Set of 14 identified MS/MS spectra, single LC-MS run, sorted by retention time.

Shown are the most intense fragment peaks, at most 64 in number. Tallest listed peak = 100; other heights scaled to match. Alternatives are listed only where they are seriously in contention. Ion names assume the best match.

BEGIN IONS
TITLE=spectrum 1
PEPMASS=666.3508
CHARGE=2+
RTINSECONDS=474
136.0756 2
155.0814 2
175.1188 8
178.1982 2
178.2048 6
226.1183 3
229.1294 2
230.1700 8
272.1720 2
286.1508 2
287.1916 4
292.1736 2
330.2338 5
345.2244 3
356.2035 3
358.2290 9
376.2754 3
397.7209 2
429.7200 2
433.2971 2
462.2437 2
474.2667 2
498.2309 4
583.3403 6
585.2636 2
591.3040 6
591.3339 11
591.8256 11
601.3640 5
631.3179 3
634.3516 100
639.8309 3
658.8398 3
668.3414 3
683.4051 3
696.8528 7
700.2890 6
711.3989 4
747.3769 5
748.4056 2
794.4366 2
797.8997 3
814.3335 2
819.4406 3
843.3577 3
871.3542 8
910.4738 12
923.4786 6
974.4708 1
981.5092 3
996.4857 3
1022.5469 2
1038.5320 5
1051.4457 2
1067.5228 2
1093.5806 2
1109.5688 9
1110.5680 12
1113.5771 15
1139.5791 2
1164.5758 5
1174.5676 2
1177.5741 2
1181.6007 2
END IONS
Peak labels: 175.1188 y1+ +R; 345.2244 y3+ +VA; 474.2667 y4+ +E; 974.4708 y8+; 287.1916 b1+ +[TMT6plex]-G; 358.2290 b2+ +A; 583.3403 b4+ +PQ; 711.3989 b5+ +Q; 229.1294 y2-NH3+; 910.4738 y8-CH4SO+; 981.5092 y9-CH4SO+; 794.4366 b6-CH4SO+; 923.4786 b7-CH4SO+; 1022.5469 b8-CH4SO+; 1093.5806 b9-CH4SO+; 1139.5791 b9-H2O+; 330.2338 a2+; 683.4051 a5+; 634.3516 prec-CH4SO++; 230.1700 whole tag
Top hit: [TMT6plex]-GAPQQM[Oxidation]EVAR
Confidence: 90%
Precursor error: +0.3 ppm
Cleavages seen: 7 of 9
Order taken from the database: P3-Q4, V8-A9

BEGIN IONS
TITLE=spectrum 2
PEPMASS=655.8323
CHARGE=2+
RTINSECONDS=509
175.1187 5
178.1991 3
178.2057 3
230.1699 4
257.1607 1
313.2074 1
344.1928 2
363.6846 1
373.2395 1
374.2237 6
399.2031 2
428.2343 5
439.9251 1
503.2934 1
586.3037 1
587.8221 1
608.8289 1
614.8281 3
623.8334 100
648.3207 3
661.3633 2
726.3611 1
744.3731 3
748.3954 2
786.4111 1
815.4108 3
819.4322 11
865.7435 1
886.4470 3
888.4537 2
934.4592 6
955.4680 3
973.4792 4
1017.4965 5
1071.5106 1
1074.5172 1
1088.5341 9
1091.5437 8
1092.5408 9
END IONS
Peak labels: 175.1187 y1+ +R; 503.2934 y5+; 661.3633 y7+ +AS; 748.3954 y8+ +S; 819.4322 y9+ +A; 934.4592 y10+ +D; 257.1607 y2-NH3+; 344.1928 y3-NH3+; 428.2343 b2-CH4SO+; 586.3037 b4-CH4SO+; 744.3731 b6-CH4SO+; 815.4108 b7-CH4SO+; 886.4470 b8-CH4SO+; 973.4792 b9-CH4SO+; 623.8334 prec-CH4SO++; 230.1699 whole tag
Top hit: [TMT6plex]-M[Oxidation]DASASAASVR
Confidence: 90%
Precursor error: +0.1 ppm
Cleavages seen: 6 of 10
Order taken from the database: A5-S6, A7-V10

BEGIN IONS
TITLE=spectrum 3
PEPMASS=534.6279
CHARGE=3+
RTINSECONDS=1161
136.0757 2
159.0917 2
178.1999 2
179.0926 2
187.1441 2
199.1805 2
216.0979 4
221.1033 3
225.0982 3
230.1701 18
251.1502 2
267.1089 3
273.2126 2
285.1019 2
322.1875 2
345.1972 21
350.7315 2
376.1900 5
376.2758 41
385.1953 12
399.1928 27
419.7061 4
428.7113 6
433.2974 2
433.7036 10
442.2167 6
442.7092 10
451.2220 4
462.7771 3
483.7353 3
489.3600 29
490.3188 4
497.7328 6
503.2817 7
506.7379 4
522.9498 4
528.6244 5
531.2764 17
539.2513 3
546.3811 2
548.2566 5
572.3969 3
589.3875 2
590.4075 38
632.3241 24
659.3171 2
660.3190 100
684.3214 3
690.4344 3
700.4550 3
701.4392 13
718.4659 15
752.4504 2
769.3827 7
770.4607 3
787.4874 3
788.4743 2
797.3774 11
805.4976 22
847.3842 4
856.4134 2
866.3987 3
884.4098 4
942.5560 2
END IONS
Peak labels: 376.2758 y1+ +K[TMT6plex]; 489.3600 y2+ +L; 590.4075 y3+ +T; 718.4659 y4+ +Q; 805.4976 y5+ +S; 942.5560 y6+ +H; 345.1972 b1+ +[TMT6plex]-D; 531.2764 b2+ +W; 660.3190 b3+ +E; 797.3774 b4+ +H; 399.1928 b4++; 884.4098 b5+ +S; 442.7092 b5++; 506.7379 b6++ +Q; 572.3969 y3-H2O+; 700.4550 y4-H2O+; 701.4392 y4-NH3+; 350.7315 y4-H2O++; 787.4874 y5-H2O+; 788.4743 y5-NH3+; 462.7771 y6-H2O++; 866.3987 b5-H2O+; 433.7036 b5-H2O++; 497.7328 b6-H2O++; 548.2566 b7-H2O++; 503.2817 a2+; 632.3241 a3+; 769.3827 a4+; 856.4134 a5+; 528.6244 prec-H2O+++; 216.0979 int SQ; 225.0982 int HS; 267.1089 int EH; 159.0917 imm(W); 230.1701 whole tag
Top hit: [TMT6plex]-DWEHSQTLK[TMT6plex]
Confidence: 99%
Precursor error: +0.2 ppm
Cleavages seen: 8 of 8
Order taken from the database: none

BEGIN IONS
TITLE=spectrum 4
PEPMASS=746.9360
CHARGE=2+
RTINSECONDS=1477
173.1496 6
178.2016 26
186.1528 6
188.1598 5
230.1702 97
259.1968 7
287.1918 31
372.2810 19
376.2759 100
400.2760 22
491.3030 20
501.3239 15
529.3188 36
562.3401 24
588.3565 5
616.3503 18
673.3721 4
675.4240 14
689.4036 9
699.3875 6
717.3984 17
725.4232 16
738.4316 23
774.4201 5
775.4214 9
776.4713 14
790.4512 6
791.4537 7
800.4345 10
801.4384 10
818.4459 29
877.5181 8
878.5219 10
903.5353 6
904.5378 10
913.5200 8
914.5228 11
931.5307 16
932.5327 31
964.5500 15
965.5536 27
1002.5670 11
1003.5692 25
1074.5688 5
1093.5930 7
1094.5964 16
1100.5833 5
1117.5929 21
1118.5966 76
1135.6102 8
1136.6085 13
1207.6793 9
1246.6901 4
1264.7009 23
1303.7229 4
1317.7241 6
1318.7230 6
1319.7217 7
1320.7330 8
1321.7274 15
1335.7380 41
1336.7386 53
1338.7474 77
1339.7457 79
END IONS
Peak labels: 376.2759 y1+ +K[TMT6plex]; 491.3030 y2+ +D; 562.3401 y3+ +A; 675.4240 y4+ +L; 776.4713 y5+ +T; 877.5181 y6+ +T; 964.5500 y7+ +S; 1093.5930 y8+ +E; 287.1918 b1+ +[TMT6plex]-G; 400.2760 b2+ +L; 529.3188 b3+ +E; 616.3503 b4+ +S; 717.3984 b5+ +T; 818.4459 b6+ +T; 931.5307 b7+ +L; 1002.5670 b8+ +A; 1117.5929 b9+ +D; 699.3875 b5-H2O+; 800.4345 b6-H2O+; 913.5200 b7-H2O+; 259.1968 a1+; 372.2810 a2+; 501.3239 a3+; 588.3565 a4+; 689.4036 a5+; 790.4512 a6+; 903.5353 a7+; 230.1702 whole tag; 801.4384 b6-H2O+ iso1
Top hit: [TMT6plex]-GLESTTLADK[TMT6plex]
Confidence: 99%
Precursor error: +1.6 ppm
Cleavages seen: 9 of 9
Order taken from the database: none

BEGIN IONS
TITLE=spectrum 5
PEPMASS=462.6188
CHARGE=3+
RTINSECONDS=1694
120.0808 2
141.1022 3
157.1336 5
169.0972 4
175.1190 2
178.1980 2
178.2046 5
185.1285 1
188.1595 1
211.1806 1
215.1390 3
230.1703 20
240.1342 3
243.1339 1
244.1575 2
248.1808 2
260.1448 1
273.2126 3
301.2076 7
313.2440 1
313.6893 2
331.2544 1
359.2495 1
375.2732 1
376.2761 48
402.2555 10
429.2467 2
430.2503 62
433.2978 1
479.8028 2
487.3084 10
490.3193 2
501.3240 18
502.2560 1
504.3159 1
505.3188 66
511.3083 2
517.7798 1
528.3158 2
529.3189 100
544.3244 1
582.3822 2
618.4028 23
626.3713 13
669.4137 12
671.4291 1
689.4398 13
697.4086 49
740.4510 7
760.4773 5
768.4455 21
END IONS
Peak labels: 376.2761 y1+ +K[TMT6plex]; 505.3188 y2+ +E; 618.4028 y3+ +L; 689.4398 y4+ +A; 760.4773 y5+ +A; 301.2076 b1+ +[TMT6plex]-A; 430.2503 b2+ +E; 529.3189 b3+ +V; 626.3713 b4+ +P; 697.4086 b5+ +A; 768.4455 b6+ +A; 359.2495 y1-NH3+; 487.3084 y2-H2O+; 244.1575 y2-H2O++; 671.4291 y4-H2O+; 511.3083 b3-H2O+; 273.2126 a1+; 402.2555 a2+; 501.3240 a3+; 669.4137 a5+; 740.4510 a6+; 141.1022 int PA-CO; 157.1336 int AL-CO; 169.0972 int PA; 185.1285 int AL; 215.1390 int LE-CO; 240.1342 int PAA; 243.1339 int LE; 230.1703 whole tag
Top hit: [TMT6plex]-AEVPAALEK[TMT6plex]
Confidence: 99%
Precursor error: +1.0 ppm
Cleavages seen: 8 of 8
Order taken from the database: none

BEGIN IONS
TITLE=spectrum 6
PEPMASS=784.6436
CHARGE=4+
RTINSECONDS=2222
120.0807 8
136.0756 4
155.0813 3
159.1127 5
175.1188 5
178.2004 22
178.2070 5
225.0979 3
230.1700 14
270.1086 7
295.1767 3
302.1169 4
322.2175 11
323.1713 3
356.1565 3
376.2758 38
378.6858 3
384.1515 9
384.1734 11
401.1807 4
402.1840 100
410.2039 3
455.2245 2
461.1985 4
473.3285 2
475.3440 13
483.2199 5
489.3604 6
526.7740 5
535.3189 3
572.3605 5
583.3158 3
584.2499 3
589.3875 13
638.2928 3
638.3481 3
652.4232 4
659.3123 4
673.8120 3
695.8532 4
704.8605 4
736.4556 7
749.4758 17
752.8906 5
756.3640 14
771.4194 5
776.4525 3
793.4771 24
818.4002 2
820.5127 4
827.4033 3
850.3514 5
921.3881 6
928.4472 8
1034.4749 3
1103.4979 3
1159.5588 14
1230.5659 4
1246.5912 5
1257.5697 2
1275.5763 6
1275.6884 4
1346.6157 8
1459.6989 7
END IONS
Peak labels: 175.1188 y1+ +R; 659.3123 y6+; 756.3640 y7+ +P; 378.6858 y7++; 827.4033 y8+ +A; 928.4472 y9+ +T; 535.3189 b3+ +[TMT6plex]-PAH; 526.7740 b7++; 583.3158 b8++ +I; 401.1807 y3-NH3+; 1275.6884 b10-CH4SO+; 704.8605 b11-H2O++; 136.0756 imm(Y); 230.1700 whole tag
Top hit: [TMT6plex]-PAHM[Oxidation]LQEISSSYTTTTTITAPPSGNER
Confidence: 90%
Precursor error: +1.9 ppm
Cleavages seen: 8 of 26
Order taken from the database: P1-H3, M4-E7, S9-I18, P22-E26

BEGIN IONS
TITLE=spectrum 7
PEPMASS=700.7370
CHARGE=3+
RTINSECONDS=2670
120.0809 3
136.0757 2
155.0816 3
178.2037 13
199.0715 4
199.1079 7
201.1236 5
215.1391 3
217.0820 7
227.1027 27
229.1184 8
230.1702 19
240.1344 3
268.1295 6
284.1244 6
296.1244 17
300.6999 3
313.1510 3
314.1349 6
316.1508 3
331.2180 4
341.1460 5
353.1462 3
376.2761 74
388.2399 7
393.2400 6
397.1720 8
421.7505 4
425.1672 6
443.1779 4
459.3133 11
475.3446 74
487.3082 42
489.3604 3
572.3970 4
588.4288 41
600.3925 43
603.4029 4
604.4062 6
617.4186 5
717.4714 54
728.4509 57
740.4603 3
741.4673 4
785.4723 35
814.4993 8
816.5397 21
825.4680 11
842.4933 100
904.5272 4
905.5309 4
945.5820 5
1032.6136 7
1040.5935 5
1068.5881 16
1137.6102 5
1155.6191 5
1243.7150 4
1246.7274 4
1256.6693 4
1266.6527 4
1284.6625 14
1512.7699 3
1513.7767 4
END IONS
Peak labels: 376.2761 y1+ +K[TMT6plex]; 475.3446 y2+ +V; 588.4288 y3+ +I; 717.4714 y4+ +E; 816.5397 y5+ +V; 945.5820 y6+ +E; 1032.6136 y7+ +S; 331.2180 b1+ +[TMT6plex]-T; 388.2399 b2+ +G; 487.3082 b3+ +V; 600.3925 b4+ +L; 728.4509 b5+ +Q; 785.4723 b6+ +G; 842.4933 b7+ +G; 1068.5881 b9+ +PE; 1155.6191 b10+ +S; 1284.6625 b11+ +E; 1512.7699 b13+ +VE; 825.4680 b7-NH3+; 1137.6102 b10-H2O+; 1266.6527 b11-H2O+; 459.3133 a3+; 572.3970 a4+; 814.4993 a7+; 1040.5935 a9+; 1256.6693 a11+; 155.0816 int GP; 199.0715 int ES-H2O; 199.1079 int PE-CO; 201.1236 int EV-CO; 217.0820 int ES; 227.1027 int PE; 229.1184 int EV; 284.1244 int GPE; 296.1244 int PES-H2O; 314.1349 int PES; 316.1508 int SEV; 341.1460 int GGPE; 443.1779 int PESE; 230.1702 whole tag; 1513.7767 b13+ iso1
Top hit: [TMT6plex]-TGVLQGGPESEVEIVK[TMT6plex]
Confidence: 99%
Precursor error: +0.6 ppm
Cleavages seen: 14 of 15
Order taken from the database: P8-E9

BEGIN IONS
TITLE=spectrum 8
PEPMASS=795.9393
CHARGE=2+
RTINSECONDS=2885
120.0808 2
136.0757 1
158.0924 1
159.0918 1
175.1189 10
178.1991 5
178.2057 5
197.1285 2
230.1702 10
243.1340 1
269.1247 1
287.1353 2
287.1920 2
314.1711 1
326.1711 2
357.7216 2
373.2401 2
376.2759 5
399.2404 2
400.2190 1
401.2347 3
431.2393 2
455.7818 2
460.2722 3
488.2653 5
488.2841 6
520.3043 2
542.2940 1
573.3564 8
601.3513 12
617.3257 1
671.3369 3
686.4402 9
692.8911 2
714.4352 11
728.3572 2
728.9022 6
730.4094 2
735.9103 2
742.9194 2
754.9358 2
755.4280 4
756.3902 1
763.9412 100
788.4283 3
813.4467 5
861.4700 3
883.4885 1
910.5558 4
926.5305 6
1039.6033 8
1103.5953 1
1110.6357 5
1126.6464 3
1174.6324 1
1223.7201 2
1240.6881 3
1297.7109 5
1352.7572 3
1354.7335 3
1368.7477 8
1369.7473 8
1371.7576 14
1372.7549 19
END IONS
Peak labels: 175.1189 y1+ +R; 488.2841 y4+ +ALE; 617.3257 y5+ +E; 730.4094 y6+ +L; 287.1920 b1+ +[TMT6plex]-G; 401.2347 b2+ +N; 488.2653 b3+ +S; 601.3513 b4+ +I; 714.4352 b5+ +I; 861.4700 b6+ +M[Oxidation]; 1103.5953 b8+ +LE; 1174.6324 b9+ +A; 158.0924 y1-NH3+; 287.1353 y2-NH3+; 400.2190 y3-NH3+; 813.4467 y7-CH4SO+; 926.5305 y8-CH4SO+; 1126.6464 y10-CH4SO+; 1240.6881 y11-CH4SO+; 910.5558 b7-CH4SO+; 1039.6033 b8-CH4SO+; 1110.6357 b9-CH4SO+; 1223.7201 b10-CH4SO+; 1352.7572 b11-CH4SO+; 373.2401 a2+; 460.2722 a3+; 573.3564 a4+; 686.4402 a5+; 763.9412 prec-CH4SO++; 230.1702 whole tag
Top hit: [TMT6plex]-GNSIIM[Oxidation]LEALER
Confidence: 99%
Precursor error: -0.6 ppm
Cleavages seen: 10 of 11
Order taken from the database: L10-E11

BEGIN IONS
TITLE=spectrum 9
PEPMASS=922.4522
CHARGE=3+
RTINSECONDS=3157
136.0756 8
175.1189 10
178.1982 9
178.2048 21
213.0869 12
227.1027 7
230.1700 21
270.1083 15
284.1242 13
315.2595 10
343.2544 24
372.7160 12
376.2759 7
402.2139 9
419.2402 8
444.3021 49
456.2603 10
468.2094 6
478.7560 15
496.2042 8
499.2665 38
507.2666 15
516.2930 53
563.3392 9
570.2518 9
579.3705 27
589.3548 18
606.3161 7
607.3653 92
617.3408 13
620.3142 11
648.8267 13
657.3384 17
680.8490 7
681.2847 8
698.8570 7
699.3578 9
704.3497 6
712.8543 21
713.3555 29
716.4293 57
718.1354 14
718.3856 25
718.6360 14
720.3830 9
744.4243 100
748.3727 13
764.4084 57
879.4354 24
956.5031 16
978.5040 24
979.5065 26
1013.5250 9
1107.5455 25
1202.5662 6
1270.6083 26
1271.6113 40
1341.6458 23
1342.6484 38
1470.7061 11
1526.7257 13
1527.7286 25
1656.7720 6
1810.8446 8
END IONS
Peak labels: 175.1189 y1+ +R; 419.2402 y3+ +PF; 516.2930 y4+ +P; 617.3408 y5+ +T; 764.4084 y6+ +F; 879.4354 y7+ +D; 978.5040 y8+ +V; 1107.5455 y9+ +E; 1270.6083 y10+ +Y; 1341.6458 y11+ +A; 1526.7257 y13+ +GQ; 343.2544 b1+ +[TMT6plex]-I; 444.3021 b2+ +T; 607.3653 b3+ +Y; 744.4243 b4+ +H; 372.7160 b4++; 956.5031 b6+ +PD; 478.7560 b6++; 1013.5250 b7+ +G; 507.2666 b7++; 620.3142 b9++ +PE; 648.8267 b10++ +G; 712.8543 b11++ +Q; 748.3727 b12++ +A; 402.2139 y3-NH3+; 499.2665 y4-NH3+; 589.3548 b3-H2O+; 315.2595 a1+; 579.3705 a3+; 716.4293 a4+; 213.0869 int PD; 227.1027 int PE; 270.1083 int PDG; 284.1242 int GPE; 496.2042 int PDGPE; 136.0756 imm(Y); 230.1700 whole tag; 713.3555 b11++ iso1; 979.5065 y8+ iso1; 1271.6113 y10+ iso1; 1527.7286 y13+ iso1
Top hit: [TMT6plex]-ITYHPDGPEGQAYEVDFTPPFR
Confidence: 99%
Precursor error: +0.4 ppm
Cleavages seen: 18 of 21
Order taken from the database: P5-D6, P8-E9, P20-F21

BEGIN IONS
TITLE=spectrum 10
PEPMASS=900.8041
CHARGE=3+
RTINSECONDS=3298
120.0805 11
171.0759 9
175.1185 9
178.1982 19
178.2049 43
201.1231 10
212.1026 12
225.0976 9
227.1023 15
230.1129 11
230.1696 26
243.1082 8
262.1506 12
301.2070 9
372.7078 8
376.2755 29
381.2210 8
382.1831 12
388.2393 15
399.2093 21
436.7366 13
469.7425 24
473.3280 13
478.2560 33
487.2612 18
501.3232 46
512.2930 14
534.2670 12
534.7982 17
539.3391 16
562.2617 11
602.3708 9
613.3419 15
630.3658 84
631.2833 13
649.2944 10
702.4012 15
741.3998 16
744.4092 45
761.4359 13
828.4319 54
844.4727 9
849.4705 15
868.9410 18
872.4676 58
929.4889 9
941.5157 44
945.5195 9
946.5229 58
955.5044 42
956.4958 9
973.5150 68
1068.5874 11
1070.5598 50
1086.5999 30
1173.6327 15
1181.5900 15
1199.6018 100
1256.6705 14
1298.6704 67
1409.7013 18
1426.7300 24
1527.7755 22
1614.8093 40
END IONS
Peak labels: 175.1185 y1+ +R; 262.1506 y2+ +S; 399.2093 y3+ +H; 512.2930 y4+ +L; 613.3419 y5+ +T; 741.3998 y6+ +Q; 828.4319 y7+ +S; 941.5157 y8+ +L; 1070.5598 y9+ +E; 1199.6018 y10+ +E; 1298.6704 y11+ +V; 1426.7300 y12+ +Q; 1527.7755 y13+ +T; 1614.8093 y14+ +S; 301.2070 b1+ +[TMT6plex]-A; 388.2393 b2+ +S; 501.3232 b3+ +L; 630.3658 b4+ +E; 744.4092 b5+ +N; 872.4676 b6+ +Q; 973.5150 b7+ +T; 1086.5999 b8+ +L; 1173.6327 b9+ +S; 382.1831 y3-NH3+; 1181.5900 y10-H2O+; 1409.7013 y12-NH3+; 955.5044 b7-H2O+; 956.4958 b7-NH3+; 1068.5874 b8-H2O+; 1256.6705 b10-H2O+; 473.3280 a3+; 602.3708 a4+; 844.4727 a6+; 945.5195 a7+; 201.1231 int SL; 212.1026 int QT-H2O; 225.0976 int HS; 230.1129 int QT; 243.1082 int NQ; 230.1696 whole tag
Top hit: [TMT6plex]-ASLENQTLSTQVEELSQTLHSR
Confidence: 99%
Precursor error: -0.9 ppm
Cleavages seen: 21 of 21
Order taken from the database: none

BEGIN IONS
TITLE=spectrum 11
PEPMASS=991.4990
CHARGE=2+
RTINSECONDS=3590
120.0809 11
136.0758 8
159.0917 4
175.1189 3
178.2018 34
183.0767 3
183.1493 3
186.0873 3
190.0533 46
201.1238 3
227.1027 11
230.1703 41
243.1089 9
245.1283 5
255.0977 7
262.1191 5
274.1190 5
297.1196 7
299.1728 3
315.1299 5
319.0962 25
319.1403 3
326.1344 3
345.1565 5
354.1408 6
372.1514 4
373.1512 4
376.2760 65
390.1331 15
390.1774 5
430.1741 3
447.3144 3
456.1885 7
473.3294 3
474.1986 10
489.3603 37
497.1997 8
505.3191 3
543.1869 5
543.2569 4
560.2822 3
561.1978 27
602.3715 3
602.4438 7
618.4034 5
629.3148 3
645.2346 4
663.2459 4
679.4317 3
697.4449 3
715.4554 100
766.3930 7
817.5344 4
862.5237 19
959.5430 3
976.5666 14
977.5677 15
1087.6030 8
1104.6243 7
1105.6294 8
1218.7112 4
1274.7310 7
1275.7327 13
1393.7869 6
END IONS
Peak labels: 376.2760 y1+ +K[TMT6plex]; 489.3603 y2+ +L; 618.4034 y3+ +E; 715.4554 y4+ +P; 862.5237 y5+ +F; 976.5666 y6+ +N; 1104.6243 y7+ +Q; 1274.7310 y9+ +GL; 190.0533 b1+ +[Acetyl]-M[Oxidation]; 319.0962 b2+ +E; 390.1331 b3+ +A; 561.1978 b5+ +NG; 697.4449 y4-H2O+; 959.5430 y6-NH3+; 1087.6030 y7-NH3+; 255.0977 b2-CH4SO+; 326.1344 b3-CH4SO+; 497.1997 b5-CH4SO+; 543.1869 b5-H2O+; 186.0873 int AN; 227.1027 int PE; 243.1089 int QN; 245.1283 int FP; 262.1191 int NF; 297.1196 int EAN-H2O; 299.1728 int GLQ; 315.1299 int EAN; 319.1403 int NGF; 372.1514 int EANG; 390.1774 int QNF; 120.0809 imm(F); 230.1703 whole tag; 977.5677 y6+ iso1; 1105.6294 y7+ iso1
Top hit: [Acetyl]-M[Oxidation]EANGFGLQNFPELK[TMT6plex]
Confidence: 99%
Precursor error: +0.8 ppm
Cleavages seen: 12 of 14
Order taken from the database: N4-G5, G7-L8

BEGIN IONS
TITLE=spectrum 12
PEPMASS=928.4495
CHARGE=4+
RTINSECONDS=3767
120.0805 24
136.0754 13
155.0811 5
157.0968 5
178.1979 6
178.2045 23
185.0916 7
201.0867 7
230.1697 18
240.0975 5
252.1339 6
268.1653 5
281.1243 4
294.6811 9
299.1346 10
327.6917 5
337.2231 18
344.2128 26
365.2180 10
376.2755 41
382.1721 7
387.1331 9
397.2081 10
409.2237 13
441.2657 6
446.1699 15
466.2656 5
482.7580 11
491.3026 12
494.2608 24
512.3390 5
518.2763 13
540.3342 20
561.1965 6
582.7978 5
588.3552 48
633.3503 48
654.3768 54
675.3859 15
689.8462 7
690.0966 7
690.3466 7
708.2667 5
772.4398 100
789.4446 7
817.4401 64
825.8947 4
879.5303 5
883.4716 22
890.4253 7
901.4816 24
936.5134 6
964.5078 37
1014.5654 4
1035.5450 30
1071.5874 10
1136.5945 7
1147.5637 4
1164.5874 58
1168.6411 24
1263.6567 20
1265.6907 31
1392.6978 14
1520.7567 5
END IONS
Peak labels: 376.2755 y1+ +K[TMT6plex]; 491.3026 y2+ +D; 588.3552 y3+ +P; 294.6811 y3++; 675.3859 y4+ +S; 772.4398 y5+ +P; 901.4816 y6+ +E; 1014.5654 y7+ +I; 1071.5874 y8+ +G; 1168.6411 y9+ +P; 1265.6907 y10+ +P; 633.3503 y10++; 344.2128 b1+ +[TMT6plex]-N; 441.2657 b2+ +P; 540.3342 b3+ +V; 654.3768 b4+ +N; 817.4401 b5+ +Y; 964.5078 b6+ +F; 1035.5450 b7+ +A; 1164.5874 b8+ +E; 1263.6567 b9+ +V; 1392.6978 b10+ +E; 1520.7567 b11+ +Q; 883.4716 y6-H2O+; 1147.5637 b8-NH3+; 512.3390 a3+; 789.4446 a5+; 936.5134 a6+; 1136.5945 a8+; 155.0811 int PG; 157.0968 int PS-CO; 185.0916 int PS; 201.0867 int AE; 252.1339 int PPG; 268.1653 int PGI; 281.1243 int PSN-H2O; 299.1346 int PSN; 365.2180 int PPGI; 397.2081 int PGIE; 446.1699 int PSNM[Oxidation]; 494.2608 int PPGIE; 120.0805 imm(F); 136.0754 imm(Y); 230.1697 whole tag
Top hit: [TMT6plex]-NPVNYFAEVEQM[Oxidation]AFDPSNM[Oxidation]PPGIEPSPDK[TMT6plex]
Confidence: 99%
Precursor error: +0.1 ppm
Cleavages seen: 21 of 28
Order taken from the database: M12-M19

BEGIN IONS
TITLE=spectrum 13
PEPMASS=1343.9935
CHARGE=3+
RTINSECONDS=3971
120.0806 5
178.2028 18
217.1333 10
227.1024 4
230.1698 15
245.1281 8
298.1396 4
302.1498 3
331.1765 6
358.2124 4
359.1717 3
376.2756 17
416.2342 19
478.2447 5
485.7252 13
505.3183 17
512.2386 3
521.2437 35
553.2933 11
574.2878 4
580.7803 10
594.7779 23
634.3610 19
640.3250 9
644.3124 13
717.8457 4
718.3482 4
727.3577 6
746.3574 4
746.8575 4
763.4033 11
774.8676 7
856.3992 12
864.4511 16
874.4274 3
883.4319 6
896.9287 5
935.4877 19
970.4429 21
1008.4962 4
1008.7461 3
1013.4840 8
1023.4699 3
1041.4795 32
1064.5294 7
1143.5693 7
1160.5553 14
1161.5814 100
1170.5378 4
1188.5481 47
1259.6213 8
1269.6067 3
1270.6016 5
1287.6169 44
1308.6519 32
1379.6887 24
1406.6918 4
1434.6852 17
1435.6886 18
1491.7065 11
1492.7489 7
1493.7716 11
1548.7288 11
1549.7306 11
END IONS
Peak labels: 376.2756 y1+ +K[TMT6plex]; 505.3183 y2+ +E; 634.3610 y3+ +E; 763.4033 y4+ +E; 864.4511 y5+ +T; 935.4877 y6+ +A; 1064.5294 y7+ +E; 1161.5814 y8+ +P; 1308.6519 y9+ +F; 1379.6887 y10+ +A; 416.2342 b2+ +[TMT6plex]-AD; 553.2933 b3+ +H; 640.3250 b4+ +S; 727.3577 b5+ +S; 856.3992 b6+ +E; 970.4429 b7+ +N; 485.7252 b7++; 1041.4795 b8+ +A; 521.2437 b8++; 1188.5481 b9+ +F; 594.7779 b9++; 1287.6169 b10+ +V; 644.3124 b10++; 1434.6852 b11+ +F; 717.8457 b11++; 1491.7065 b12+ +G; 746.3574 b12++; 1548.7288 b13+ +G; 774.8676 b13++; 896.9287 b15++ +PF; 1269.6067 b22++; 1143.5693 y8-H2O+; 1023.4699 b8-H2O+; 512.2386 b8-H2O++; 1170.5378 b9-H2O+; 1270.6016 b10-NH3+; 1013.4840 a8+; 1160.5553 a9+; 1259.6213 a10+; 1406.6918 a11+; 217.1333 int PF-CO; 227.1024 int PE; 245.1281 int PF; 298.1396 int PEA; 302.1498 int GPF; 358.2124 int PFL; 359.1717 int FGGP; 574.2878 int PFLTD; 120.0806 imm(F); 230.1698 whole tag; 718.3482 b11++ iso1; 746.8575 b12++ iso1; 1435.6886 b11+ iso1; 1549.7306 b13+ iso1
Top hit: [TMT6plex]-ADHSSENAFVFGGPFLTDESSLLAFPEATEEEK[TMT6plex]
Confidence: 99%
Precursor error: +0.3 ppm
Cleavages seen: 24 of 32
Order taken from the database: A1-D2, P14-F15, L16-L22

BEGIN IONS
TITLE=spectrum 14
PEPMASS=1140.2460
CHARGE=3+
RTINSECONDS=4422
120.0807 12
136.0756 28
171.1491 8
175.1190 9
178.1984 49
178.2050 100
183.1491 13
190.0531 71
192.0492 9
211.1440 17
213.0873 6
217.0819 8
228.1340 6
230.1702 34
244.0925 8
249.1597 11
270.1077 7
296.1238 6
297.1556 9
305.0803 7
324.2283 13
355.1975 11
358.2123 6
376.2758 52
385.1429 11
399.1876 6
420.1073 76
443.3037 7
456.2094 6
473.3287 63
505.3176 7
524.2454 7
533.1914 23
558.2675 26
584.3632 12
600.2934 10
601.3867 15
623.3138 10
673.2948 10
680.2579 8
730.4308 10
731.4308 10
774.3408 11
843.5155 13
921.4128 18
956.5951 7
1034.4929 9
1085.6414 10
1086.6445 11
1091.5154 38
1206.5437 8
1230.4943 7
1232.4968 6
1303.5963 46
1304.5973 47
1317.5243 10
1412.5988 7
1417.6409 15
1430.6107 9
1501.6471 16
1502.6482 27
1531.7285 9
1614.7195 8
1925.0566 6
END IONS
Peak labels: 376.2758 y1+ +K[TMT6plex]; 473.3287 y2+ +P; 601.3867 y3+ +Q; 730.4308 y4+ +E; 843.5155 y5+ +I; 956.5951 y6+ +I; 1085.6414 y7+ +E; 190.0531 b1+ +[Acetyl]-M[Oxidation]; 305.0803 b2+ +D; 420.1073 b3+ +D; 533.1914 b4+ +L; 680.2579 b5+ +F; 584.3632 y3-NH3+; 297.1556 int PAQ; 324.2283 int PLI; 358.2123 int LFP; 120.0807 imm(F); 136.0756 imm(Y); 230.1702 whole tag; 1086.6445 y7+ iso1
Top hit: [Acetyl]-M[Oxidation]DDLFPLIFPSEPAQASGPYVEIIEQPK[TMT6plex]
Confidence: 90%
Precursor error: -2.8 ppm
Cleavages seen: 12 of 27
Order taken from the database: P6-V21

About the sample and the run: The analysed material came from Mus musculus. The sample: run type: fraction series; material: liver; genotype: Hlcs floxed; time: 24 h fasted; tmt mix: eGFP-injected control and iCre-injected Hlcs liver knockout; fraction: 1. enzyme=trypsin. Acquisition: HCD on Orbitrap Fusion Lumos.